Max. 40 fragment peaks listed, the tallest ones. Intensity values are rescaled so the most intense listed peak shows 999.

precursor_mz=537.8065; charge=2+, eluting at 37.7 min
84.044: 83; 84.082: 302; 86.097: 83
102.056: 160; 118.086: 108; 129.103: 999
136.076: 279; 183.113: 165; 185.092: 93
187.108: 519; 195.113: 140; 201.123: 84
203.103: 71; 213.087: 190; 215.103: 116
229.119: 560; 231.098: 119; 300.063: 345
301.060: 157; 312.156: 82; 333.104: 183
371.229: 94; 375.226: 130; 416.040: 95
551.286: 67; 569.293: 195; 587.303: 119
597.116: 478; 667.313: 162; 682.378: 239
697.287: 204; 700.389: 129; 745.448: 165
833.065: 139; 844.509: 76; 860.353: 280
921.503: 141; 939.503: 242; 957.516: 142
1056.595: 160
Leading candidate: ETVKEIKEV
Reliability: near certain
Next best: none close
Elemental formula: C47H83N11O17
Theoretical neutral mass: 1073.5968 Da
Share of listed intensity explained: 41%
Backbone bonds with an ion: 5 of 8
Protein's organism: Homo sapiens
Observed mass: 1073.598 Da
Order not fixed by the main ion series: E1-T2, K4-E5, K7-E8
Peaks accounted for:
mz,ion
118.086,y1
375.226,y3
745.448,y6
844.509,y7
231.098,b2
587.303,b5
700.389,b6
957.516,b8
229.119,y2-H2O
213.087,b2-H2O
312.156,b3-H2O
569.293,b5-H2O
682.378,b6-H2O
939.503,b8-H2O
102.056,a1
203.103,a2
371.229,int. KEI
84.044,imm(E-H2O)
84.082,imm(K-NH3)
86.097,imm(L/I)

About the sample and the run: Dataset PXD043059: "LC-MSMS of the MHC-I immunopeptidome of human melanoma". The biological source of the sample is Homo sapiens. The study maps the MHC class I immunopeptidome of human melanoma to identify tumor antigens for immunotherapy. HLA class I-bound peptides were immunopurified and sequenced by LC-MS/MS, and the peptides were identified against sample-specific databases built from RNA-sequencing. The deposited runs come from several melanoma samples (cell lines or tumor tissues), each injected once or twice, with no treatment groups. Sample conditions: extract: MHC class I immunoprecipitated peptides. Undigested sample; no protease applied. Acquisition instrument: orbitrap.